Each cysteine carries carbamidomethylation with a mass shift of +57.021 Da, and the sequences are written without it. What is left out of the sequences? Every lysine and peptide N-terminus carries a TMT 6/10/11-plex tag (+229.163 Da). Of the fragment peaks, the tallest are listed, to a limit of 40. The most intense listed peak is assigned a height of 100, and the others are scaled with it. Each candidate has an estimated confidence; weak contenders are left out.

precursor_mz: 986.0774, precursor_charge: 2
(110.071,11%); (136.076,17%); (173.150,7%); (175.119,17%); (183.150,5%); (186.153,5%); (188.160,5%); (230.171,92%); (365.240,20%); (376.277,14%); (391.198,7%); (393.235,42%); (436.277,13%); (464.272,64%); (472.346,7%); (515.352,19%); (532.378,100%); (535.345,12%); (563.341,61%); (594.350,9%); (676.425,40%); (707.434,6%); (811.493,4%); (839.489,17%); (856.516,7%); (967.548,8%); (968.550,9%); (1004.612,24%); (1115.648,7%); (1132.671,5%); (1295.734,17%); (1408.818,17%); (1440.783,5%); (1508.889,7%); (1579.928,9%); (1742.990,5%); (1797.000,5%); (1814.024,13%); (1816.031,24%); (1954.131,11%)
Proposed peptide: YAVLYQPLFDKR - 99%
Mods: only the fixed ones
Chemical formula: C89[13C]8H149N19[15N]2O22
Theoretical neutral mass: 1970.1395 Da
Precursor mass error: +0.4 ppm
Matched intensity: 79%
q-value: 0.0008
Protein: Nucleosome assembly protein 1-like 1 (NAP1L1, P55209)
Location: 106-117
Protein's organism: Homo sapiens
Order taken from the database: P7-D10
Peak annotations:
mz,ion
136.08,Y immonium
175.12,y1
230.17,whole tag
365.24,a1
393.24,b1
436.28,a2
464.27,b2
515.35,y2-NH3
532.38,y2
535.35,a3
563.34,b3
676.43,b4
811.49,a5
839.49,b5
967.55,b6
968.55,b6 13C
1004.61,y6
1115.65,y7-NH3
1132.67,y7
1295.73,y8
1408.82,y9

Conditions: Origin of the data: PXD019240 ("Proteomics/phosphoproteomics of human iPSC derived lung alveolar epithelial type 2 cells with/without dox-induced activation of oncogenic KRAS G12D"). Source organism: Homo sapiens. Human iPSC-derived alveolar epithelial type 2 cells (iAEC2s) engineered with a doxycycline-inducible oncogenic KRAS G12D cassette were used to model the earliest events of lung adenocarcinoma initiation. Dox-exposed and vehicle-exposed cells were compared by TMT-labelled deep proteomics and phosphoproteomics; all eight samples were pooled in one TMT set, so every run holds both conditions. Sample details: strain: iPSC line with NKX2-1 GFP and SFTPC tdTomato reporters; material: iPSC-derived alveolar epithelial type 2 cells; genotype: doxycycline-inducible KRAS G12D in AAVS1; extract: whole proteome; tmt mix: doxycycline vs vehicle. Protein digestion was performed with trypsin. Spectrometer: Q Exactive HF-X. Multiply charged fragments may be listed at their singly charged m/z, since the data were charge-deconvoluted.